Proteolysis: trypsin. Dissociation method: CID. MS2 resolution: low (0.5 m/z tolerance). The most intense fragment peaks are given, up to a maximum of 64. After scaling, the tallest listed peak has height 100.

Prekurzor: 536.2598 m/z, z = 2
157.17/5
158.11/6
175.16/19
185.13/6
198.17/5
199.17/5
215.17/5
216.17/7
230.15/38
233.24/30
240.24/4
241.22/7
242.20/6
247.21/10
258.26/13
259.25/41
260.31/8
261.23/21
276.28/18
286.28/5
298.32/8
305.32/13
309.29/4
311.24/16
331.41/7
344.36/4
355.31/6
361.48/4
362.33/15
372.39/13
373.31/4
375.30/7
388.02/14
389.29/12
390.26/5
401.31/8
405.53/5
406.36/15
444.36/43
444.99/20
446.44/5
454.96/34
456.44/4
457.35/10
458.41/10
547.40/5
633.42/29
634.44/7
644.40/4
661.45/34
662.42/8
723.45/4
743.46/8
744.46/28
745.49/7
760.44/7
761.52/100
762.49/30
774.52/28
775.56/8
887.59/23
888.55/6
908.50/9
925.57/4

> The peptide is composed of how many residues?
9 amino acid residues.

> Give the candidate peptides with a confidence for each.
YM[Oxidation]QNSTALK, 0.99

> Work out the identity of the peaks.
331.41 → y3
633.42 → y6
761.52 → y7
908.50 → y8
454.96 → y8++
311.24 → b2
925.57 → b8
743.46 → y7-H2O
744.46 → y7-NH3
372.39 → y7-H2O++
723.45 → b6-H2O
634.44 → y6 isotope
745.49 → y7-NH3 isotope
762.49 → y7 isotope